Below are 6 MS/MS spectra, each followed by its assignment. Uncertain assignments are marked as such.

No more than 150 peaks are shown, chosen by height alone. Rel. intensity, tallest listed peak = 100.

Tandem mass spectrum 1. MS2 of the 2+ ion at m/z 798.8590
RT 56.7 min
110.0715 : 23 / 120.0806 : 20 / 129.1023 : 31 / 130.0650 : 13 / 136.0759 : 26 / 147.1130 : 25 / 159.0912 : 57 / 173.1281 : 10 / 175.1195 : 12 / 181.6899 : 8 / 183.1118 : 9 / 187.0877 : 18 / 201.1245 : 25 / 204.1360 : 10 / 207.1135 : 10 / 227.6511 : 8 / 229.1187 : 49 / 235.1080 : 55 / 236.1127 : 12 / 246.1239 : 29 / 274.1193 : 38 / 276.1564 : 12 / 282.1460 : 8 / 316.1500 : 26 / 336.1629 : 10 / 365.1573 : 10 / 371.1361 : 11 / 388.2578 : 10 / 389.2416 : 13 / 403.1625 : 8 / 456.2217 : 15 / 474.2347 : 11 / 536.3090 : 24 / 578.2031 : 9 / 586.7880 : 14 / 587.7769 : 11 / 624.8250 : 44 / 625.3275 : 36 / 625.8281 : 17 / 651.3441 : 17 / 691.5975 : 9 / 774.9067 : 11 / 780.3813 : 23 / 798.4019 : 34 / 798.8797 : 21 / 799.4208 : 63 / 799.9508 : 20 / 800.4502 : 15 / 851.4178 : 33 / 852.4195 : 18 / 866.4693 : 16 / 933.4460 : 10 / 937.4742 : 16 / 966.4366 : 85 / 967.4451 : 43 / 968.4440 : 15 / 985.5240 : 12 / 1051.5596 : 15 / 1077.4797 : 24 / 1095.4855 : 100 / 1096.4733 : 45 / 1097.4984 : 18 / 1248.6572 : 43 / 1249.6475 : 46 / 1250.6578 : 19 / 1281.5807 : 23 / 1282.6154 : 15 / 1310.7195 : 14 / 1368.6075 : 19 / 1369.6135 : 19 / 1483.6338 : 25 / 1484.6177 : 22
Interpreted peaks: imm. F (120.0806); y1-H2O (129.1023); y1 (147.1130); imm. W (159.0912); a2 (201.1245); b2 (229.1187); int. SW-CO (246.1239); int. SW (274.1193); y2 (276.1564); b3 (316.1500); y3 (389.2416); int. SWE (403.1625); y4 (536.3090); y5 (651.3441); y6 (780.3813); y7 (851.4178); y7 iso1 (852.4195); y8 (966.4366); y8 iso1 (967.4451); y8 iso2 (968.4440); y9-H2O (1077.4797); y9 (1095.4855); y10 (1281.5807); y11 (1368.6075); y11 iso1 (1369.6135); y12 (1483.6338)
Best candidate: IDSWEN(deam)AEDFLEK (confidence 0.99)
Precursor mass error: +2.7 ppm

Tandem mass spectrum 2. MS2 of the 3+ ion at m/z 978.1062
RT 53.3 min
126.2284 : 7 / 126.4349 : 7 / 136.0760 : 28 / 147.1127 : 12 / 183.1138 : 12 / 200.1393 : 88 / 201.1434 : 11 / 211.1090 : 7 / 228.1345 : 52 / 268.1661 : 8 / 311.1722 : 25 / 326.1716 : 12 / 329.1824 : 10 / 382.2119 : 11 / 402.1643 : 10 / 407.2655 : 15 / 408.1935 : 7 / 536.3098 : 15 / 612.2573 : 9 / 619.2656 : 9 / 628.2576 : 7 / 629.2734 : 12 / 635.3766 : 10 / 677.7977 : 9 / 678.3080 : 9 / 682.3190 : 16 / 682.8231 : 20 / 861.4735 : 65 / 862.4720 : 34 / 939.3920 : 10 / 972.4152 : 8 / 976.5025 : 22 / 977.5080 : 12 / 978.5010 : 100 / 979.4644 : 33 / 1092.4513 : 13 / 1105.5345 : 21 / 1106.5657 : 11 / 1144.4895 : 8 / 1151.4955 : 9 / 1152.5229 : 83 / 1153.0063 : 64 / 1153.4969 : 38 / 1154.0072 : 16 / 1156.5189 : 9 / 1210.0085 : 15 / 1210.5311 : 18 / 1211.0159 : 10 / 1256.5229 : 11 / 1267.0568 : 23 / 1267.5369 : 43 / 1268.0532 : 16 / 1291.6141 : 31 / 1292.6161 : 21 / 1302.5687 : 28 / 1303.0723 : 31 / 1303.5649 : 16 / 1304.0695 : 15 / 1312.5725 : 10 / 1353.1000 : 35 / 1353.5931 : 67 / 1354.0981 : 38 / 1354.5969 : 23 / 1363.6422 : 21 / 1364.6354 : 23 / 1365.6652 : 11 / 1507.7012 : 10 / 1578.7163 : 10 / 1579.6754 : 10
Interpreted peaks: imm. Y (136.0760); y1 (147.1127); a2 (200.1393); a2 iso1 (201.1434); b2-NH3 (211.1090); b2 (228.1345); b3-H2O (311.1722); int. PEV (326.1716); b3 (329.1824); b4-H2O (382.2119); int. TAND (402.1643); y3 (407.2655); y4 (536.3098); b6-NH3 (612.2573); y5 (635.3766); y7 (861.4735); y7 iso1 (862.4720); parent-NH3^3 (972.4152); y8 (976.5025); y8 iso1 (977.5080); b10 (1092.4513); y9 (1105.5345); y20^2 (1152.5229); y21^2 (1210.0085); y22^2 (1267.0568); y11 (1291.6141); y11 iso1 (1292.6161); y23^2 (1302.5687); y23^2 iso1 (1303.0723); y23^2 iso2 (1303.5649); y23^2 iso3 (1304.0695); y24^2 (1353.1000); y24^2 iso1 (1353.5931); y24^2 iso2 (1354.0981); y24^2 iso3 (1354.5969); y13 (1507.7012); y14 (1578.7163)
Best candidate: NLTANDPSQEYVASEGEEDPEVEFLK and a sodium ion in place of a proton (+21.982 Da), position not fixed by the fragments (confidence 0.90)

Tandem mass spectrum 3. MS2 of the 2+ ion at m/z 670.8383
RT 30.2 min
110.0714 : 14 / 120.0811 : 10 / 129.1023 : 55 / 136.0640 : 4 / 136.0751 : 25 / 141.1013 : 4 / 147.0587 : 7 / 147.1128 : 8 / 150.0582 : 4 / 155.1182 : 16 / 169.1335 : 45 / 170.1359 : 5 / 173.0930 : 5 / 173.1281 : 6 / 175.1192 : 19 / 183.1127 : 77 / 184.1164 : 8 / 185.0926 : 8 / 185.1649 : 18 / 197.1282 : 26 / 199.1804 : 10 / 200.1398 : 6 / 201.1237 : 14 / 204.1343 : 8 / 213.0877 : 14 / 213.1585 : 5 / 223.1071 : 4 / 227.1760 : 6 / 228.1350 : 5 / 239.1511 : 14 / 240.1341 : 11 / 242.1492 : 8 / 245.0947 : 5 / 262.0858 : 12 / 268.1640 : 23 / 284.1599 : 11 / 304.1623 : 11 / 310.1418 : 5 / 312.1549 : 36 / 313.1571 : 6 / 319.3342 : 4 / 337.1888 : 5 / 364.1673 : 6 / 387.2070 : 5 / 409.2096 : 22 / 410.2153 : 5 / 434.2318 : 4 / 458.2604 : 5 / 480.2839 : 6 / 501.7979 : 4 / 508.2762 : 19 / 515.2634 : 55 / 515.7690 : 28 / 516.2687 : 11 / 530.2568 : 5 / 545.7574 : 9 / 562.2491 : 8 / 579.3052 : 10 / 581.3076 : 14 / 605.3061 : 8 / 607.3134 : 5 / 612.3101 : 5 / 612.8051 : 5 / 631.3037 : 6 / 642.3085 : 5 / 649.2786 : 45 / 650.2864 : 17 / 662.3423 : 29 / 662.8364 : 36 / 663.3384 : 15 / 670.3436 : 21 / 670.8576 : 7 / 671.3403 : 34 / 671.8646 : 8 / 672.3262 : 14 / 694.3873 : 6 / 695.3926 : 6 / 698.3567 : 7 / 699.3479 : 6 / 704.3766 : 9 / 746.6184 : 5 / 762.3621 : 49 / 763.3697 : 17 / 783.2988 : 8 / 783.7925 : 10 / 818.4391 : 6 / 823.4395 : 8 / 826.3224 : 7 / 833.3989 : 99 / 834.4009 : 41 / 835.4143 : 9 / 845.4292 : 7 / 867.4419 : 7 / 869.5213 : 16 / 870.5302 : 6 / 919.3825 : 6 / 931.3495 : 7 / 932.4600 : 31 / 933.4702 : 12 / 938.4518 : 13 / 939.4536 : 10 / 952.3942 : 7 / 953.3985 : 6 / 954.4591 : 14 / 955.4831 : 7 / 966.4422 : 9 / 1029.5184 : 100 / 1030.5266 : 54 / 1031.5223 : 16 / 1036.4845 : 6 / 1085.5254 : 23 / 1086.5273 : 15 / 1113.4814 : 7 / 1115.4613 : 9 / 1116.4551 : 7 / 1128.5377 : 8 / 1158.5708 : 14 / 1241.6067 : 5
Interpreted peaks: a2 (155.1182); int. PV-CO (169.1335); int. PV-CO iso1 (170.1359); int. LS-CO (173.1281); y1 (175.1192); b2 (183.1127); b2 iso1 (184.1164); int. PV (197.1282); int. LS (201.1237); int. PVA (268.1640); a3 (284.1599); y2 (304.1623); b3 (312.1549); b3 iso1 (313.1571); b4 (409.2096); b4 iso1 (410.2153); a5 (480.2839); b5 (508.2762); y9^2 (515.2634); y9^2 iso1 (515.7690); y9^2 iso2 (516.2687); y4 (562.2491); y5 (649.2786); y5 iso1 (650.2864); y6 (762.3621); y6 iso1 (763.3697); y7 (833.3989); y7 iso1 (834.4009); y8 (932.4600); y8 iso1 (933.4702); y9 (1029.5184); y9 iso1 (1030.5266); y9 iso2 (1031.5223); y10 (1158.5708)
Best candidate: (+26)-VGEPVALSEEER (confidence 0.85); another sequence or form (confidence 0.15)
Precursor mass error: +0.1 ppm

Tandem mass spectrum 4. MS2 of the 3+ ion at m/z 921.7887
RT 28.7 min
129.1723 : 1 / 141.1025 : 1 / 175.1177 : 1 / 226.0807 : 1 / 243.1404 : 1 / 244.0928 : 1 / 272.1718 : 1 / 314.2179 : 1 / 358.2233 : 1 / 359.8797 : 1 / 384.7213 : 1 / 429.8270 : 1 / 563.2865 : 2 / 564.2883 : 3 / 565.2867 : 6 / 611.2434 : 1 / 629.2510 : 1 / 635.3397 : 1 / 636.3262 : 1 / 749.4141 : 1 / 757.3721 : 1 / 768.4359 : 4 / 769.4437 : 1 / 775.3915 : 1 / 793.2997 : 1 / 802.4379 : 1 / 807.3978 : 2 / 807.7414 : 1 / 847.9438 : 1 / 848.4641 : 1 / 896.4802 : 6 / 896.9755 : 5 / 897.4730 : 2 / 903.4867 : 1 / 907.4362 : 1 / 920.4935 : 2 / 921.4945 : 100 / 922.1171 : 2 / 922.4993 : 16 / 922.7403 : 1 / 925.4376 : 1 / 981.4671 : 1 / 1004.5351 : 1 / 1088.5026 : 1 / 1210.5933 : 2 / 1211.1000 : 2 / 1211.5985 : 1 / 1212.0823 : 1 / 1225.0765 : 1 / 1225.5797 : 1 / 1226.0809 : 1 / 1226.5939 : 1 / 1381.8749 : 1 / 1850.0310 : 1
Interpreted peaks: y1 (175.1177); b2-H2O (226.0807); b2 (244.0928); y2 (272.1718); y7^2 (384.7213); int. PNSDSQ (629.2510); y7 (768.4359); y7 iso1 (769.4437); y23^3 (807.3978); y16^2 (847.9438); y17^2 (896.4802); y17^2 iso1 (896.9755); y17^2 iso2 (897.4730); y23^2 (1210.5933); y23^2 iso1 (1211.1000); y23^2 iso2 (1211.5985)
Best candidate: ENVPNSDSQPPPSC(cam)LTTAVPSPSKPR isolated at M+1 (confidence 0.90)

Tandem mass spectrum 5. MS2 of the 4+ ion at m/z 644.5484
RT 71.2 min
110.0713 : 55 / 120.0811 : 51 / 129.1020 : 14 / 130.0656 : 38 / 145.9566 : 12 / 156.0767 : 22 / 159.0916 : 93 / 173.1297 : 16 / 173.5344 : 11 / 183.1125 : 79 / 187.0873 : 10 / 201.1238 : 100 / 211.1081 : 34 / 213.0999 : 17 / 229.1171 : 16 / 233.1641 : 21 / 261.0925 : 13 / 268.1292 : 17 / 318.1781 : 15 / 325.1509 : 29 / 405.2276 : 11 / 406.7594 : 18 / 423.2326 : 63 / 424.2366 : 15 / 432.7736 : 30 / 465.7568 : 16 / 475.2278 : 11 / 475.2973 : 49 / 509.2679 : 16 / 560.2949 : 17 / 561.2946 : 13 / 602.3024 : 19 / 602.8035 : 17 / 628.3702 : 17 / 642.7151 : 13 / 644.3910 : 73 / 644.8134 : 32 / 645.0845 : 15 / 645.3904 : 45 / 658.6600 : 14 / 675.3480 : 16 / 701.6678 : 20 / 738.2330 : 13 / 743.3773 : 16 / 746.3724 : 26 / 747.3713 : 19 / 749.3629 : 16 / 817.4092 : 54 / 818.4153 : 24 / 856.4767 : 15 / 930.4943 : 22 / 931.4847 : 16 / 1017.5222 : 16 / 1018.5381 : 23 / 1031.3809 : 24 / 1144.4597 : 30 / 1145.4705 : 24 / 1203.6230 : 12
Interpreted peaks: imm. H (110.0713); y1 (156.0767); imm. W (159.0916); a2 (201.1238); b2-H2O (211.1081); y2 (213.0999); b2 (229.1171); int. ME (261.0925); b3-H2O (268.1292); b4-H2O (325.1509); y4-H2O (405.2276); y4 (423.2326); y4 iso1 (424.2366); y8^2 (465.7568); y9^2 (509.2679); y5 (560.2949); y10^2 (602.3024); y10^2 iso1 (602.8035); y6 (746.3724); y6 iso1 (747.3713); y7 (817.4092); y7 iso1 (818.4153); y8 (930.4943); y9 (1017.5222); y10 (1203.6230)
Best candidate: EVGGMEMAHEGMIWSLAWHPLGH (confidence 0.90)
Precursor mass error: +1.5 ppm

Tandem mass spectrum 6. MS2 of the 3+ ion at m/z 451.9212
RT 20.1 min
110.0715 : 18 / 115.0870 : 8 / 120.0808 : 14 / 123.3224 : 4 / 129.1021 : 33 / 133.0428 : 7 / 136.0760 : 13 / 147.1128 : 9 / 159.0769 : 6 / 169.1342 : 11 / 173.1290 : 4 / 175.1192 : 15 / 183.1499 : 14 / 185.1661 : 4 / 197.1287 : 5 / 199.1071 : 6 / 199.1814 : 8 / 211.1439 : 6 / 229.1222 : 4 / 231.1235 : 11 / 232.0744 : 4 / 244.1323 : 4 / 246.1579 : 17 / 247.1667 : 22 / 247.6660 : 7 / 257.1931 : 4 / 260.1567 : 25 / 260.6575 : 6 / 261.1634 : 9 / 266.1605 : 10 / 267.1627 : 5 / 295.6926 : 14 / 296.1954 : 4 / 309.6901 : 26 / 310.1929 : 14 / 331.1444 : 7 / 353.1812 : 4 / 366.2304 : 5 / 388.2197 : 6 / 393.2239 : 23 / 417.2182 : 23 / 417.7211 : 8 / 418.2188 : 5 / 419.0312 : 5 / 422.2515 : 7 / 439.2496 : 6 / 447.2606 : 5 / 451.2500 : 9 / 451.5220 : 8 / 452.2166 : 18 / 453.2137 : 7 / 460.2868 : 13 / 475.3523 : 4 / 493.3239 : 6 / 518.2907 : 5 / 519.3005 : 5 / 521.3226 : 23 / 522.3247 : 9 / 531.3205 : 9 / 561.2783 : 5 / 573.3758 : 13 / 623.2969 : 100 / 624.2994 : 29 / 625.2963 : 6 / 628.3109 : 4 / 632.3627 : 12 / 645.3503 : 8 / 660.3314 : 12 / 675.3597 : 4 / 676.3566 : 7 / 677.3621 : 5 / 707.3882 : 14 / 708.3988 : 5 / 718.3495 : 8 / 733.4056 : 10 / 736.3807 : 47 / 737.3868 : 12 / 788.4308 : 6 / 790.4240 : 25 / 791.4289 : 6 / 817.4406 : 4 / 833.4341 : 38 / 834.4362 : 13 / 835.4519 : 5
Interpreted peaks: imm. H (110.0715); imm. Y (136.0760); int. VP-CO (169.1342); y1 (175.1192); int. PL-CO (183.1499); int. VP (197.1287); int. PL (211.1439); b5^2 (261.1634); b2 (266.1605); int. VVP (296.1954); b6^2 (309.6901); b6^2 iso1 (310.1929); b7^2 (366.2304); int. HGVV (393.2239); y7^2 (417.2182); y7^2 iso1 (417.7211); y7^2 iso2 (418.2188); b4 (422.2515); a5 (493.3239); b5 (521.3226); b5 iso1 (522.3247); y5 (623.2969); y5 iso1 (624.2994); y6 (736.3807); y6 iso1 (737.3868); y7 (833.4341); y7 iso1 (834.4362)
Best candidate: KHGVVPLAT(-h2o)YMR (confidence 0.80); another sequence or form (confidence 0.20)

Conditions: Sample: Homo sapiens. Recorded for this sample: material: cell lysate affinity pull-down. Peptides were generated by digestion with trypsin. Fragment spectra were generated by HCD and measured on Q Exactive Plus.